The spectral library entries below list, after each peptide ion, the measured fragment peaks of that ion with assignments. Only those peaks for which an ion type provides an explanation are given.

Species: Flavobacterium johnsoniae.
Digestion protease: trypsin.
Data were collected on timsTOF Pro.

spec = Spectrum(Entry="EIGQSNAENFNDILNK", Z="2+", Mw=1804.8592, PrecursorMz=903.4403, mz_values=np.array([261.157, 374.237, 428.214, 487.320, 497.231, 629.294, 700.323, 716.392, 782.372, 812.333, 829.364, 863.463, 977.511, 1073.469, 1106.545, 1177.574, 1291.623, 1563.745, 1805.865]), intensity_values=np.array([0.06, 0.28, 0.05, 0.19, 0.06, 0.05, 0.09, 0.19, 0.09, 0.05, 0.04, 0.03, 0.12, 0.05, 0.33, 0.09, 0.10, 0.21, 1.00]), label=["y2+", "y3+", "b4+", "y4+", "b5-H2O+", "b6+", "b7+", "y6+", "y14++", "b8-NH3+", "b8+", "y7+", "y8+", "b10-NH3+", "y9+", "y10+", "y11+", "y14+", "parent+"])
Est. probability: 99%

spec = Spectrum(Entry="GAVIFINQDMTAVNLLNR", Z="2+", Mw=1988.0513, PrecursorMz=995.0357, mz_values=np.array([261.159, 402.243, 488.286, 515.336, 573.371, 601.362, 629.374, 698.383, 715.412, 728.438, 799.477, 824.928, 900.524, 941.459, 1031.557, 1032.569, 1146.603, 1274.648, 1388.681, 1989.064]), intensity_values=np.array([0.10, 0.15, 0.41, 0.20, 0.06, 0.35, 0.55, 0.11, 0.22, 0.15, 0.39, 0.07, 0.15, 0.07, 0.08, 0.09, 0.13, 0.14, 0.13, 1.00]), label=["internal IF", "y3+", "b5+", "y4+", "a6+", "b6+", "y5+", "b7-NH3+", "b7+", "y6+", "y7+", "y14++", "y8+", "b9-NH3+", "y9+", "y9+ M+1", "y10+", "y11+", "y12+", "parent+"])
Est. probability: 99%

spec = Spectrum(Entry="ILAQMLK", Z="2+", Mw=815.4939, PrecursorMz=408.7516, mz_values=np.array([200.102, 260.196, 313.189, 331.141, 391.237, 426.268, 444.224, 501.288, 502.274, 519.300, 573.303, 590.331, 703.417]), intensity_values=np.array([0.05, 0.10, 0.13, 0.29, 0.14, 0.09, 0.14, 0.04, 0.05, 0.20, 0.04, 1.00, 0.60]), label=["internal AQ", "y2+", "internal LAQ", "internal AQM", "y3+", "b4+", "internal LAQM", "y4-H2O+", "y4-NH3+", "y4+", "y5-NH3+", "y5+", "y6+"])
Est. probability: 99%